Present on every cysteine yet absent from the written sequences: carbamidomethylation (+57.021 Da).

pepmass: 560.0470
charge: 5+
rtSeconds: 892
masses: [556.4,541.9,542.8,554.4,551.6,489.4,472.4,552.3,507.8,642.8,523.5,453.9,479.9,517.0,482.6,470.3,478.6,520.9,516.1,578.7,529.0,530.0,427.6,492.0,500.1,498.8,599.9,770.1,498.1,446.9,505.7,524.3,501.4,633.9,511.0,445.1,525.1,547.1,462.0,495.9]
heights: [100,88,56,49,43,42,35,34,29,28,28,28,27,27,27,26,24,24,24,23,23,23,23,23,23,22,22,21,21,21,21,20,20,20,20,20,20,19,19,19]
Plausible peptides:
* DQSDRQDHQSSQSGEPESQEKEHK, 90%
Molecular formula: C109H170N38O49; Calculated mass: 2795.1979 Da; Intensity explained: 0%; Bonds covered: 0 of 23; Taxon: Mus musculus; Measured neutral mass: 2795.199 Da; Order not shown by the fragments: D1-K24
Interpreted peaks: nothing assigned

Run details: Material from Mus musculus was analysed. Digestion of the proteins employed trypsin. Fragment tolerance: 0.5 m/z.